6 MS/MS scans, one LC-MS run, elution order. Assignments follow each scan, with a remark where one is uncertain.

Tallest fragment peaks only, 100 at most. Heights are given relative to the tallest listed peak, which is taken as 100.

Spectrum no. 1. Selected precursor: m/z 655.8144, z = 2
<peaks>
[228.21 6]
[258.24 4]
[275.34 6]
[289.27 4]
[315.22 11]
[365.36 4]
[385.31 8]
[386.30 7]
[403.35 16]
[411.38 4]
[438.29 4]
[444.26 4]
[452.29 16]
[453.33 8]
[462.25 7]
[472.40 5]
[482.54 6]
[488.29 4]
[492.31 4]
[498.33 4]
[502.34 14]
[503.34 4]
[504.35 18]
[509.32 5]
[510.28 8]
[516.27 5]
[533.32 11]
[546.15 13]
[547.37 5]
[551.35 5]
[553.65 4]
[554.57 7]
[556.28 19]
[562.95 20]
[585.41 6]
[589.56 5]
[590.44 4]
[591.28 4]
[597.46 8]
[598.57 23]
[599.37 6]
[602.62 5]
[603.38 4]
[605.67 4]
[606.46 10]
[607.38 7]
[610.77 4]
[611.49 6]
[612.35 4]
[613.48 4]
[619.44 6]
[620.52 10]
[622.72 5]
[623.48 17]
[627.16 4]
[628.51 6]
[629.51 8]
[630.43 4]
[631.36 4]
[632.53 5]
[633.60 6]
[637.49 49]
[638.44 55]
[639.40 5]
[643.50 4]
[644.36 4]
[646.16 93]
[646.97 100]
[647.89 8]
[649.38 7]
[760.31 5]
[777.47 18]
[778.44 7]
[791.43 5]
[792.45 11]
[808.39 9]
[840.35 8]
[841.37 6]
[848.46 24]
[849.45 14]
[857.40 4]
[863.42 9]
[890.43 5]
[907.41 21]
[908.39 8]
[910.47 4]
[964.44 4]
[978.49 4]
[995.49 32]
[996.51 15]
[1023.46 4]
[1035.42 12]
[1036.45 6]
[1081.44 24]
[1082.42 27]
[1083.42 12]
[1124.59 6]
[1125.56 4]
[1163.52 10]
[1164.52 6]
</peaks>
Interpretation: NAEFAQM(ox)VQQK with an M+1 precursor, 99%
Annotated peaks:
275.34,y2
315.22,b3
385.31,y3-H2O
403.35,y3
444.26,b4-H2O
462.25,b4
502.34,y4
503.34,y4 iso1
516.27,b5-NH3
533.32,b5
562.95,y9++
598.57,y10++
644.36,b6-NH3
646.16,precursor-H2O++
649.38,y5
777.47,y6
778.44,y6 iso1
791.43,b7-NH3
808.39,b7
848.46,y7
849.45,y7 iso1
890.43,b8-NH3
907.41,b8
908.39,b8 iso1
978.49,y8-NH3
995.49,y8
996.51,y8 iso1
1035.42,b9
1036.45,b9 iso1
1124.59,y9
1125.56,y9 iso1
1163.52,b10
1164.52,b10 iso1

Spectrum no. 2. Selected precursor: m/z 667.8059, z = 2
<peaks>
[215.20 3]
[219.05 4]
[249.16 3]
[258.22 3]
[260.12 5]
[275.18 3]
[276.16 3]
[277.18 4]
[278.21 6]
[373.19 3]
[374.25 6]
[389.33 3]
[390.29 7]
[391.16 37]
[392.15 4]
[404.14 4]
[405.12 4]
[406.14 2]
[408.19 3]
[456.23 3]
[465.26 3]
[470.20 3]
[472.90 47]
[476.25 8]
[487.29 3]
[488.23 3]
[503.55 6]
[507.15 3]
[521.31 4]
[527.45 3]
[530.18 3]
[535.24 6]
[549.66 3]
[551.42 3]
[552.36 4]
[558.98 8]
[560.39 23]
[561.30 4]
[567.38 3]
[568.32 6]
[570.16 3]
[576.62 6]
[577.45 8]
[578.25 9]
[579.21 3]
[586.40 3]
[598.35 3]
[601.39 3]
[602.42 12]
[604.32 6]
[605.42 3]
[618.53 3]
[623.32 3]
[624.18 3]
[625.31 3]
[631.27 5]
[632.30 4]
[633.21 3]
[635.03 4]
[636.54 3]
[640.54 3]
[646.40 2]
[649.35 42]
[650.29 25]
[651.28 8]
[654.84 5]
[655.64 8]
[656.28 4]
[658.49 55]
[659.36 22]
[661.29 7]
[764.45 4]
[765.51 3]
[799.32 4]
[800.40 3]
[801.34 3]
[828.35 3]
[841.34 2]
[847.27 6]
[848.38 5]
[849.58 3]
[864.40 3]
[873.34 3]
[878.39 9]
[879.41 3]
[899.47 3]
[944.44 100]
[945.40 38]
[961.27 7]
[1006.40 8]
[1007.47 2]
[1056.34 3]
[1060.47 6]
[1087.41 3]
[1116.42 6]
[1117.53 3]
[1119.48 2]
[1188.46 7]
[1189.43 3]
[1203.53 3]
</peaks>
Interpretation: MSGDPGEC(pam)IVQK, 90%
Annotated peaks:
219.05,b2
275.18,y2
276.16,b3
373.19,b4-H2O
374.25,y3
391.16,b4
392.15,b4 iso1
472.90,y8++
487.29,y4
488.23,b5
558.98,y10++
602.42,y11++
656.28,b7-H2O
658.49,precursor-H2O++
661.29,y5
944.44,y8
945.40,y8 iso1
961.27,b9
1060.47,b10
1116.42,y10
1117.53,y10 iso1
1188.46,b11
1189.43,b11 iso1
1203.53,y11

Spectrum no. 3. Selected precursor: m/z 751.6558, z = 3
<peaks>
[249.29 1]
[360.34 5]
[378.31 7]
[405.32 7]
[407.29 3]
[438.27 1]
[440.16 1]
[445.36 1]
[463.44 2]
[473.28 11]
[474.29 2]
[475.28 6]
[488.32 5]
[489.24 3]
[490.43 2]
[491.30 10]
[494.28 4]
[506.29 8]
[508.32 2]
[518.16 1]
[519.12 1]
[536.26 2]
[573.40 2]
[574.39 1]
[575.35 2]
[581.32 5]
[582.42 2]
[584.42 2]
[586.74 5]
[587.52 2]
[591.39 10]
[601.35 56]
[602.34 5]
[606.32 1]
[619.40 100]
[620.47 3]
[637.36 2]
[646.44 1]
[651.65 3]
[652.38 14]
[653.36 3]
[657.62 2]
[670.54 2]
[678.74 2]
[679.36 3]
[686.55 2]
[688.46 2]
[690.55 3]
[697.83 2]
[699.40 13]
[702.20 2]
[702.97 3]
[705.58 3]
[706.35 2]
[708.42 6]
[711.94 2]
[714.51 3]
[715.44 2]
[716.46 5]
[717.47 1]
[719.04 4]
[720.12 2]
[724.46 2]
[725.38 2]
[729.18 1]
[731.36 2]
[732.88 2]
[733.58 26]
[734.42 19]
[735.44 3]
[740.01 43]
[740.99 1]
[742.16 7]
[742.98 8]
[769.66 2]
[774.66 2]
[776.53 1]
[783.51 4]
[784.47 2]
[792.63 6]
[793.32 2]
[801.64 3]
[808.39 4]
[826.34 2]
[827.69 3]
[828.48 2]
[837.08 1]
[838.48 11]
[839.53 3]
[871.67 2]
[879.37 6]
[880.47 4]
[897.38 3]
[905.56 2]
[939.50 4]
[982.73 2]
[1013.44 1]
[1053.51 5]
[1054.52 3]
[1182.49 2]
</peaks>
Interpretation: EC(cam)DNHGIAC(pam)ENTSVASSPYK, 75% / something unlisted, 25%
Annotated peaks:
407.29,y3
491.30,a4
494.28,y4
581.32,y5
582.42,y5 iso1
652.38,y6
653.36,y6 iso1
699.40,b12-H2O++
708.42,b12++
714.51,y13++
733.58,y7-H2O
742.98,b13-H2O++
808.39,b7-H2O
826.34,b7
838.48,y8
839.53,y8 iso1
879.37,b8-H2O
897.38,b8
939.50,y9

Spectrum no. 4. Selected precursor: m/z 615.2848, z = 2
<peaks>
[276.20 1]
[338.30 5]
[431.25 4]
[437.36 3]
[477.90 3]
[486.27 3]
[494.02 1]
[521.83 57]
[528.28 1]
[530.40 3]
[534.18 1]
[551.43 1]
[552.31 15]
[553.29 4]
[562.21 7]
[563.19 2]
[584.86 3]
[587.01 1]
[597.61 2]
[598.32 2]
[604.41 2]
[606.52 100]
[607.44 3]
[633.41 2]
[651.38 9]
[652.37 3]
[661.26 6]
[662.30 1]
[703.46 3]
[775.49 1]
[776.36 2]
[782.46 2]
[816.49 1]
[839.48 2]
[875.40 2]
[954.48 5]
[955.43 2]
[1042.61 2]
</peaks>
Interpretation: QFN(deam)GMVDVYR, 99%
Annotated peaks:
276.20,b2
338.30,y2
431.25,b4-NH3
437.36,y3
477.90,y8++
552.31,y4
553.29,y4 iso1
562.21,b5-NH3
563.19,b5-NH3 iso1
606.52,precursor-H2O++
633.41,y5-H2O
651.38,y5
652.37,y5 iso1
661.26,b6-NH3
662.30,b6-NH3 iso1
782.46,y6
875.40,b8-NH3
954.48,y8
955.43,y8 iso1

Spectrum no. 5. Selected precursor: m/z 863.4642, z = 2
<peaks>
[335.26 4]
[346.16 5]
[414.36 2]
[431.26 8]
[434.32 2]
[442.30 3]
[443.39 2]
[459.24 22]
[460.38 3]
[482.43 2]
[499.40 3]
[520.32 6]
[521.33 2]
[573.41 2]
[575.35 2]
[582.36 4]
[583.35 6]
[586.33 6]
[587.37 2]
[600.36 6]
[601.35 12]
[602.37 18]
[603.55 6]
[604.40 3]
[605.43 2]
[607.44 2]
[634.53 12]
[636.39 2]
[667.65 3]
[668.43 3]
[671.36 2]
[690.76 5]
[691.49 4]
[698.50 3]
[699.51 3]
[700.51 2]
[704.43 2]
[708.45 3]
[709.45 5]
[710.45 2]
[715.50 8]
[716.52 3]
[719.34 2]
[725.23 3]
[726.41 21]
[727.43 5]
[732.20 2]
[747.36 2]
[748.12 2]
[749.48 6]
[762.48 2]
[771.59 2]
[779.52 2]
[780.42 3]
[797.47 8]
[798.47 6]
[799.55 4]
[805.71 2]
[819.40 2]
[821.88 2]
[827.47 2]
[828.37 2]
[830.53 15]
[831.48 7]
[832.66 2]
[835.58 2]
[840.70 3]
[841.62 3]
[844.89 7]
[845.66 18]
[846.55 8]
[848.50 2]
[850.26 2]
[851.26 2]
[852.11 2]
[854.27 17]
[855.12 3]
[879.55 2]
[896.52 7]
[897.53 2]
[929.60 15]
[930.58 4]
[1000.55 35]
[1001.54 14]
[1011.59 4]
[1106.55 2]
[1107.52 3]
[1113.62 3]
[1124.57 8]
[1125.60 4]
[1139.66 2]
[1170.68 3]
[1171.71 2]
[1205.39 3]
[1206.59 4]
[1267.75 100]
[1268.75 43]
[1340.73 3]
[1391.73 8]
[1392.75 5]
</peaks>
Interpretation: GC(pam)NLPGIAVDLPAVSTK, 70% / something unlisted, 30%
Annotated peaks:
335.26,y3
346.16,b3
431.26,a4
434.32,y4
442.30,b4-NH3
459.24,b4
460.38,b4 iso1
602.37,y6
603.55,y6 iso1
634.53,y13++
708.45,b7-H2O
709.45,b7-NH3
710.45,b7-NH3 iso1
715.50,y7
716.52,y7 iso1
726.41,b7
727.43,b7 iso1
780.42,b8-NH3
797.47,b8
830.53,y8
831.48,y8 iso1
854.27,precursor-H2O++
896.52,b9
897.53,b9 iso1
929.60,y9
930.58,y9 iso1
1000.55,y10
1001.54,y10 iso1
1011.59,b10
1107.52,b11-NH3
1113.62,y11
1124.57,b11
1125.60,b11 iso1
1170.68,y12
1171.71,y12 iso1
1267.75,y13
1268.75,y13 iso1
1391.73,b14
1392.75,b14 iso1

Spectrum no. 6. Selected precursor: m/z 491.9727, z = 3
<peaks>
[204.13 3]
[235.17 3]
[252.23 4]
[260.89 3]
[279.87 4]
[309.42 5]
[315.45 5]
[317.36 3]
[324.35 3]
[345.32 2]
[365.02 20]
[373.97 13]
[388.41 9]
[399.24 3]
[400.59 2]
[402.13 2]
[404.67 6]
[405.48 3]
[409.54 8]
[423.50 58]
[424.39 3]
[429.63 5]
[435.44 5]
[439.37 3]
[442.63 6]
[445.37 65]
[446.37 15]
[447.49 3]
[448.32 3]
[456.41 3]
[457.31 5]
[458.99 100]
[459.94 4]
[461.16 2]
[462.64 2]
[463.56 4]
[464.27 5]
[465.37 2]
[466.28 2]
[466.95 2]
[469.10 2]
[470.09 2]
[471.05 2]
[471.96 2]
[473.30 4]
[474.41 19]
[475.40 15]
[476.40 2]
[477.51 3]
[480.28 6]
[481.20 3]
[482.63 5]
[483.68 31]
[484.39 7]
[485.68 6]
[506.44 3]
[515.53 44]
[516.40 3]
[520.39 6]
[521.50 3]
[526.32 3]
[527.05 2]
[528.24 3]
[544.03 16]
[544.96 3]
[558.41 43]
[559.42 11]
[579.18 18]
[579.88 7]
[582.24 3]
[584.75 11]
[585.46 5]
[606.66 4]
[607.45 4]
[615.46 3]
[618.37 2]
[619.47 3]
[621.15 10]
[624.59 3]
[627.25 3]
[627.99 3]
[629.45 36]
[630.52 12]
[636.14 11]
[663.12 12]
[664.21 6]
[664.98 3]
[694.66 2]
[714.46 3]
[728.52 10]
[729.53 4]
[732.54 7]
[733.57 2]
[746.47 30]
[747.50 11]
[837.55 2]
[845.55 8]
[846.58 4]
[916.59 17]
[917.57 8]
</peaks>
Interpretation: PVILPPEVAIGALGK, 99%
Annotated peaks:
204.13,y2
365.02,y8++ or b7-H2O++
373.97,b7++
388.41,y4
423.50,b8++
445.37,y5
446.37,y5 iso1
458.99,b9++
515.53,b10++
520.39,b5
521.50,b5 iso1
544.03,b11++
558.41,y6
559.42,y6 iso1
629.45,y7
630.52,y7 iso1
636.14,b13++
728.52,y8
729.53,y8 iso1
746.47,b7
747.50,b7 iso1
845.55,b8
846.58,b8 iso1
916.59,b9
917.57,b9 iso1

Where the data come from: Organism(s): Magallana gigas. Sample conditions: material: gill mitochondria; extract: phosphoprotein-enriched mitochondrial proteins. Proteolysis was carried out with trypsin. Fragmentation method: CID. The fragment scans are low resolution (about ±0.5 m/z).